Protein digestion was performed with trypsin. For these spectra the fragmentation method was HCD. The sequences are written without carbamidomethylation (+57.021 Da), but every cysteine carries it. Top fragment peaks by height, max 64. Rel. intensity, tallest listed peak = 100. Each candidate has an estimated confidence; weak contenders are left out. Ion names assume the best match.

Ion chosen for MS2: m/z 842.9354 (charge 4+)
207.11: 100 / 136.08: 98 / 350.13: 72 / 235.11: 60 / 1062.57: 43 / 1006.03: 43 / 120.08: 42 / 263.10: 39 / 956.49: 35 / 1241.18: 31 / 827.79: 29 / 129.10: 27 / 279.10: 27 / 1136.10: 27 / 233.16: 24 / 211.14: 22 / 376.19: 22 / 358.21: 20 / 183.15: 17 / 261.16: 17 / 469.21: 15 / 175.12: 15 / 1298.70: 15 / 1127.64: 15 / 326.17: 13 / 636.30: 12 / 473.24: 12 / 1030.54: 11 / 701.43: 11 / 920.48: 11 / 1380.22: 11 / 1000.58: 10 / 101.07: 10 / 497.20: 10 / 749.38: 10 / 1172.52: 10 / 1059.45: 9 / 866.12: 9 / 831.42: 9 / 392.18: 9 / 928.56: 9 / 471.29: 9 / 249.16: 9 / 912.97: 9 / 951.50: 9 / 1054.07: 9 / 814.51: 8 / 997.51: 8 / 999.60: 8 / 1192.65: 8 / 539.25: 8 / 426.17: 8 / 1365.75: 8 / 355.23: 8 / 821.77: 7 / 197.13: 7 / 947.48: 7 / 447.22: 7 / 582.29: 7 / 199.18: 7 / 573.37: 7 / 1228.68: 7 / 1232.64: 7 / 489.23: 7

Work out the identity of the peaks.
101.07 Imm-Q, 120.08 Imm-F, 136.08 Imm-Y, 175.12 y1, 183.15 int. PL-CO, 207.11 a2, 211.14 int. PL, 233.16 int. FL-CO, 235.11 b2, 261.16 int. FL, 263.10 int. DF, 279.10 int. YD, 326.17 int. DPL, 350.13 b3, 358.21 int. PLF, 376.19 int. DFL, 392.18 int. LYD, 426.17 int. YDF, 469.21 a4, 471.29 int. PLFI, 473.24 int. DPLF, 489.23 int. LYDP, 497.20 b4, 539.25 int. YDFL, 573.37 y5, 701.43 y6, 814.51 y7, 827.79 y22+++, 866.12 y23+++, 912.97 y16++, 920.48 y24+++, 928.56 y8, 947.48 y17-H2O++, 956.49 y17++, 997.51 y18-NH3++, 999.60 y9, 1006.03 y18++, 1054.07 y19-NH3++, 1062.57 y19++, 1127.64 y10, 1136.10 y20++, 1192.65 y21++, 1228.68 y11, 1232.64 y22-NH3++, 1241.18 y22++, 1298.70 y23++, 1365.75 y12, 1380.22 y24++

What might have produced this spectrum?
AYDFLYDPLFIVSSEKDHTQANIQATLIR
Probability: 99%
Lower-ranked matches: -